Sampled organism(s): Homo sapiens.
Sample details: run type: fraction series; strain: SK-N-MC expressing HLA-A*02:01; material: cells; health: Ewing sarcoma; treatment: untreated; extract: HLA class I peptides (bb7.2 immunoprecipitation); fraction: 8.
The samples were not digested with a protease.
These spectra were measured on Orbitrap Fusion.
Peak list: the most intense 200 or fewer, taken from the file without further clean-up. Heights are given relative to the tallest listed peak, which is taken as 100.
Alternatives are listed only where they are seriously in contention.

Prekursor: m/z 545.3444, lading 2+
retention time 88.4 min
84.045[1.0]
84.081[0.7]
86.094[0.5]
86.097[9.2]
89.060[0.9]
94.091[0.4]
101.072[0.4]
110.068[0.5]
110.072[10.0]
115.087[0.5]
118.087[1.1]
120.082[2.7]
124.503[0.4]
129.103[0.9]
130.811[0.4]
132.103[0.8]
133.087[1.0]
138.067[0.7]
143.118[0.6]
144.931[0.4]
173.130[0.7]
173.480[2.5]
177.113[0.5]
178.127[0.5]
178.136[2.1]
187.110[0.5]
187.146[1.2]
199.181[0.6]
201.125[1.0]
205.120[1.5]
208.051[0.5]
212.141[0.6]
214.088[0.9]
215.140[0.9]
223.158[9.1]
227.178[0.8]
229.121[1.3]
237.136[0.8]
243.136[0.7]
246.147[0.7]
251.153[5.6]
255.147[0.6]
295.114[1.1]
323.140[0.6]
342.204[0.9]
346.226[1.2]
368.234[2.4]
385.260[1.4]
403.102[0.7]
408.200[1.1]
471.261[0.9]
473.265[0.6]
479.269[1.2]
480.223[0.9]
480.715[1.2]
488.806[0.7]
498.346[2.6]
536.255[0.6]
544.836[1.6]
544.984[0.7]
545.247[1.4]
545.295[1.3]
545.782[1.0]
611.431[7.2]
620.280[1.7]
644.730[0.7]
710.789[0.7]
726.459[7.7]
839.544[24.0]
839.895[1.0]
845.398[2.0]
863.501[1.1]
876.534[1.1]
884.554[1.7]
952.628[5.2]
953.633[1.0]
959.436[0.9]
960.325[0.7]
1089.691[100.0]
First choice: HILDILPRL
Conf.: 0.99
Runners-up: none
Chemical formula: C51H88N14O12
Mass error: +3.3 ppm
Backbone bonds with an ion: 7 of 8
Source protein: tRNA (cytosine(38)-C(5))-methyltransferase (TRDMT1, O14717)
Position in protein: 101-109
Species: Homo sapiens
Precursor neutral mass: 1088.674 Da
Fragment annotation:
- parent, 1089.691
- y7, 839.544
- immonium H, 110.072
- immonium L/I, 86.097
- a2, 223.158
- y6, 726.459
- y5, 611.431
- b2, 251.153
- y8, 952.628
- y4, 498.346
- y3-17, 368.234
- y3, 385.260
- int LD, 229.121
- b3-18, 346.226
- b4, 479.269
- int LD-28, 201.125
- y8 13C, 953.633
- int ILD, 342.204
- y1, 132.103
- int IL, 227.178
- int IL-28, 199.181